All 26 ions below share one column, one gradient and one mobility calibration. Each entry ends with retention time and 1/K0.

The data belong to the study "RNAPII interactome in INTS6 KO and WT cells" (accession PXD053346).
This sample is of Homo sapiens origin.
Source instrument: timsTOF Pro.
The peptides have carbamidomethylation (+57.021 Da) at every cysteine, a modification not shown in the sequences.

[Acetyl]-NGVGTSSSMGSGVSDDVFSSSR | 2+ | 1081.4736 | 25.5 min | 1.181
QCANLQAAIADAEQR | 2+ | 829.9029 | 25.7 min | 1.047
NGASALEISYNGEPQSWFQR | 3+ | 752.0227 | 33.8 min | 0.890
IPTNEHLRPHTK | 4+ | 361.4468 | 6.9 min | 0.686
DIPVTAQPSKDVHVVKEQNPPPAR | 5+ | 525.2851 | 15.2 min | 0.874
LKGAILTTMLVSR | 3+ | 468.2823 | 28.9 min | 0.728
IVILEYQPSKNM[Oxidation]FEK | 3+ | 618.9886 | 25.3 min | 0.856
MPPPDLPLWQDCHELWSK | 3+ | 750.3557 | 36.2 min | 0.898
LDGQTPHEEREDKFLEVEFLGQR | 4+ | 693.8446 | 27.5 min | 0.863
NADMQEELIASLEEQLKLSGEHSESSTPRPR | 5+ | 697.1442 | 37.8 min | 0.914
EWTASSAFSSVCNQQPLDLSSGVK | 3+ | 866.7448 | 33.3 min | 0.944
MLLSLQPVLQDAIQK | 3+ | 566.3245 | 41.0 min | 0.854
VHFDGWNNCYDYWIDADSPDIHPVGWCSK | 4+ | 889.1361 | 36.0 min | 1.010
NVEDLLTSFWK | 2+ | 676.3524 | 41.0 min | 0.935
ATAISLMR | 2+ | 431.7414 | 20.5 min | 0.768
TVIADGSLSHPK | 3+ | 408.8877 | 12.5 min | 0.752
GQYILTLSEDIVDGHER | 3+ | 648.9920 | 33.4 min | 0.891
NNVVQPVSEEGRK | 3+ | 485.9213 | 9.4 min | 0.774
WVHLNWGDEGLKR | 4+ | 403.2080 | 24.5 min | 0.742
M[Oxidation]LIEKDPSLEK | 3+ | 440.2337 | 13.8 min | 0.765
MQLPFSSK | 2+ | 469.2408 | 25.1 min | 0.798
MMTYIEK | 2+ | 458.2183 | 16.4 min | 0.809
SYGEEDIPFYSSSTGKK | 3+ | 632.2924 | 22.9 min | 0.876
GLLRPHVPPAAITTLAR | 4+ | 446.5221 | 24.3 min | 0.787
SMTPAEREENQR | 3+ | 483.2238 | 6.9 min | 0.740
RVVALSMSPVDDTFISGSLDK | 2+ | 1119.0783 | 33.1 min | 1.239